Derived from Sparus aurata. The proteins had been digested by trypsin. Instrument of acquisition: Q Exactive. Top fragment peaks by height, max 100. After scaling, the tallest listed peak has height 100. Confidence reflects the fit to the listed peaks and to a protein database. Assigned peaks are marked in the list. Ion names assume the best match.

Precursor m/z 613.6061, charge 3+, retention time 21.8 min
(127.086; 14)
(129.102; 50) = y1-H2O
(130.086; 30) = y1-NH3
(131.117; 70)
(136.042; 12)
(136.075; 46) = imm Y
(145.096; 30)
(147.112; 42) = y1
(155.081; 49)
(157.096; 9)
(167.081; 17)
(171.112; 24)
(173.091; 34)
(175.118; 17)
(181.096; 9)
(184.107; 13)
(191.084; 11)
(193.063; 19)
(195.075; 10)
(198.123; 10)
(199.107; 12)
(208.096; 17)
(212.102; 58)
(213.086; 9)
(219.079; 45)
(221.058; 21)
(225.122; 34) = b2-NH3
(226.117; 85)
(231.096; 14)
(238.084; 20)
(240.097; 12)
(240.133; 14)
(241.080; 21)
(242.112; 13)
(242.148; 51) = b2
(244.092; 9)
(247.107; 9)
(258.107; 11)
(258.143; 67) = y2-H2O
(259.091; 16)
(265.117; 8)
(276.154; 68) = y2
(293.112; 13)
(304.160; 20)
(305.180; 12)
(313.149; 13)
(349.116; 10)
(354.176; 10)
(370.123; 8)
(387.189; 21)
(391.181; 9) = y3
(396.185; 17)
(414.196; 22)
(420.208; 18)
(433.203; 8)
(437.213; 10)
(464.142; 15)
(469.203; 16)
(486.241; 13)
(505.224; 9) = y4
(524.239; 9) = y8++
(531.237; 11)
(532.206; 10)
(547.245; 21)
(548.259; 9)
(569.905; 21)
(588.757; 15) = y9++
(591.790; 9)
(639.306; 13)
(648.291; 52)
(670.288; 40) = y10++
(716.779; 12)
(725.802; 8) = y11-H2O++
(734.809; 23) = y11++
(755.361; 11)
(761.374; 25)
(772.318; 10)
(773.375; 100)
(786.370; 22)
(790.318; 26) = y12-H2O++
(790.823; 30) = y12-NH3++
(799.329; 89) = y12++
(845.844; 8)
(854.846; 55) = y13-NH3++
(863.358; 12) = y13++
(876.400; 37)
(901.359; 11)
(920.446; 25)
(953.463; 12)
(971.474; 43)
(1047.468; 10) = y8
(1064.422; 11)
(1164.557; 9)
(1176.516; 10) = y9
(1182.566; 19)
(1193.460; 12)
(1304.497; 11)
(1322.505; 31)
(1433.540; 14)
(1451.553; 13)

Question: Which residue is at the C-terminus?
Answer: Residue: lysine (K).

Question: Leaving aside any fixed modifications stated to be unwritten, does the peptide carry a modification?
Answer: No modification to report.

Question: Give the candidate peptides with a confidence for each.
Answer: {"LQEEYEQERENDEK": "near certain"}

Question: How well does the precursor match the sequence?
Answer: The error is -0.1 ppm, given a calculated m/z of 613.6061.

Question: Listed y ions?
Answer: y1, y2, y3, y4, y8, y9, y10, y11, y12 and y13.

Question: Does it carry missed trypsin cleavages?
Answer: The missed-cleavage count is 1, with no cut after R9.